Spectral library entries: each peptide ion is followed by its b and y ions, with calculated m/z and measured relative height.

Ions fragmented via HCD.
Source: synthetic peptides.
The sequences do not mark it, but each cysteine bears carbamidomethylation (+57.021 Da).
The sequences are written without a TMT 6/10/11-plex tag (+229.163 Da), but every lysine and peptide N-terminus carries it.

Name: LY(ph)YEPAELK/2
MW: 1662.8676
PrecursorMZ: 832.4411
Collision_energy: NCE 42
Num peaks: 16
343.254 100 b1
376.276 87 y1
489.360 60 y2
586.284 66 b2
618.402 24 y3
689.440 11 y4
749.347 37 b3
786.492 89 y5
878.390 58 b4
915.535 10 y6
975.443 6 b5
1046.480 8 b6
1078.598 7 y7
1175.522 10 b7
1288.606 4 b8
1321.628 3 y8

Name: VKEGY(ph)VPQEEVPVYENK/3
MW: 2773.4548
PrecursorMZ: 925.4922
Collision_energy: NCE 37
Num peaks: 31
329.239 12 b1
343.752 6 b2++
376.276 27 y1
391.716 2 y4++
408.273 13 b3++
436.784 12 b4++
489.777 17 y6++
490.319 46 y2
558.299 66 b5++
607.833 69 b6++
619.361 32 y3
656.359 7 b7++
686.497 7 b2
720.389 34 b8++
782.425 51 y4
784.910 32 b9++
815.539 8 b3
849.431 42 b10++
872.561 4 b4
881.493 12 y5
898.965 8 b11++
978.546 100 y6
1077.614 8 y7
1115.590 18 b5
1206.657 4 y8
1214.659 24 b6
1335.699 4 y9
1439.770 2 b8
1560.811 3 y11
1568.813 1 b9
1697.855 2 b10

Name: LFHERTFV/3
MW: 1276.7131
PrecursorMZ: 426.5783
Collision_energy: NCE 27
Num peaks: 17
118.086 25 y1
265.155 6 y2
314.194 33 b3++
343.254 41 b1
378.716 11 b4++
394.706 35 y6++
456.766 16 b5++
468.240 5 y7++
490.323 100 b2
507.290 28 b6++
522.303 23 y4
580.824 70 b7++
627.382 4 b3
651.346 75 y5
756.424 2 b4
788.405 9 y6
935.473 1 y7

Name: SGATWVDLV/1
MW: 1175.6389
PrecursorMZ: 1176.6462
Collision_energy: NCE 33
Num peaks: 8
317.202 9 b1
374.224 10 b2
445.261 29 b3
546.308 54 b4
732.388 52 b5
831.456 34 b6
946.483 100 b7
1059.567 20 b8

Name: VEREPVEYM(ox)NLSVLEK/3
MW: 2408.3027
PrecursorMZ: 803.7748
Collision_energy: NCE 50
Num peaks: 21
307.695 39 b3++
329.239 61 b1
372.216 23 b4++
376.276 100 y1
420.742 26 b5++
458.281 65 b2
470.277 23 b6++
505.318 61 y2
534.798 86 b7++
614.382 21 b3
616.330 25 b8++
618.402 54 y3
689.847 2 b9++
717.471 16 y4
743.425 16 b4
804.503 14 y5
840.478 5 b5
917.587 2 y6
939.546 11 b6
1068.589 37 b7
1231.652 7 b8

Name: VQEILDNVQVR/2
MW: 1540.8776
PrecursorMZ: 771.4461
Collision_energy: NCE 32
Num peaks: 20
175.119 39 y1
274.187 5 y2
329.239 61 b1
402.246 5 y3
457.297 23 b2
501.314 4 y4
586.340 37 b3
615.357 100 y5
699.424 31 b4
730.384 12 y6
812.508 18 b5
843.468 17 y7
927.535 57 b6
956.552 18 y8
1041.578 19 b7
1085.595 13 y9
1140.646 13 b8
1213.654 31 y10
1268.705 9 b9
1367.773 8 b10

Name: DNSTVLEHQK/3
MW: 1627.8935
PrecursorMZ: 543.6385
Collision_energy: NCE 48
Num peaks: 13
321.200 17 y3++
345.197 34 b1
376.276 87 y1
459.240 34 b2
504.334 82 y2
546.272 55 b3
641.393 20 y3
647.320 100 b4
746.388 49 b5
770.436 6 y4
859.472 15 b6
883.520 2 y5
988.515 7 b7

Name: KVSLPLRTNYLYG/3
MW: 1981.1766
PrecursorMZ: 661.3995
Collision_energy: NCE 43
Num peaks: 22
239.103 53 y2
294.218 51 b1++
343.752 34 b2++
352.187 2 y3
387.268 100 b3++
443.810 92 b4++
492.336 17 b5++
548.878 34 b6++
587.428 22 b1
626.929 5 b7++
677.453 3 b8++
686.497 7 b2
734.474 29 b9++
773.529 15 b3
816.006 11 b10++
886.442 1 y7
886.613 16 b4
999.526 2 y8
1096.579 21 y9
1209.663 3 y10
1296.695 9 y11
1395.763 6 y12

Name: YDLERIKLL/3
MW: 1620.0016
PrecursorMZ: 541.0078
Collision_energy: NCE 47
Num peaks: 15
132.102 4 y1
245.186 4 y2
358.268 1 y4++
393.234 20 b1
436.318 5 y5++
453.748 10 b5++
500.839 9 y6++
508.260 100 b2
557.381 14 y7++
602.444 19 y3
614.895 4 y8++
621.345 24 b3
715.528 8 y4
750.387 15 b4
1019.572 3 b6

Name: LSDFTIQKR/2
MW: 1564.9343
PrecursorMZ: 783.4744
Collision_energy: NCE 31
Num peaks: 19
175.119 30 y1
343.254 35 b1
430.286 14 b2
511.321 66 y6++
532.377 7 y2
545.313 100 b3
568.835 6 y7++
612.351 7 y8++
660.435 7 y3
692.382 8 b4
696.419 17 b8++
773.519 9 y4
793.429 11 b5
874.567 13 y5
906.513 9 b6
1021.636 93 y6
1034.572 8 b7
1136.662 12 y7
1223.695 47 y8

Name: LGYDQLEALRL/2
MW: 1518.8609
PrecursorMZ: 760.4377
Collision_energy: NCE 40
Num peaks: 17
132.102 7 y1
288.203 29 y2
343.254 86 b1
400.276 54 b2
401.287 23 y3
472.324 56 y4
563.339 41 b3
601.367 11 y5
678.366 100 b4
806.425 86 b5
842.509 49 y7
919.509 24 b6
1048.551 23 b7
1119.588 15 b8
1120.600 31 y9
1177.621 18 y10
1232.672 19 b9

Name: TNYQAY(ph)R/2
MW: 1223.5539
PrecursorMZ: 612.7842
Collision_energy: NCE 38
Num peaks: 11
175.119 100 y1
331.218 32 b1
418.149 11 y2
445.261 46 b2
489.186 15 y3
608.324 42 b3
617.244 8 y4
736.383 56 b4
780.308 22 y5
807.420 50 b5
894.351 29 y6

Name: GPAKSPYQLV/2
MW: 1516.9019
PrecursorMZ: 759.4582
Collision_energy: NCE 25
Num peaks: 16
231.170 1 y2
287.192 7 b1
359.229 1 y3
450.289 8 b5++
455.282 2 b3
580.347 16 b7++
616.366 4 y9++
619.345 5 y5
644.377 61 b8++
700.919 100 b9++
706.377 3 y6
812.539 6 b4
899.571 5 b5
1063.635 2 y7
1159.688 2 b7
1231.725 3 y9

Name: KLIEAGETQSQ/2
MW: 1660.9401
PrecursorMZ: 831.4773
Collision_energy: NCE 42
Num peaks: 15
147.076 27 y1
234.108 23 y2
507.342 57 b5++
535.852 82 b6++
587.428 85 b1
600.374 100 b7++
650.897 29 b8++
700.512 49 b2
714.927 9 b9++
813.596 28 b3
942.639 38 b4
1013.676 14 b5
1070.697 15 b6
1199.740 19 b7
1300.788 4 b8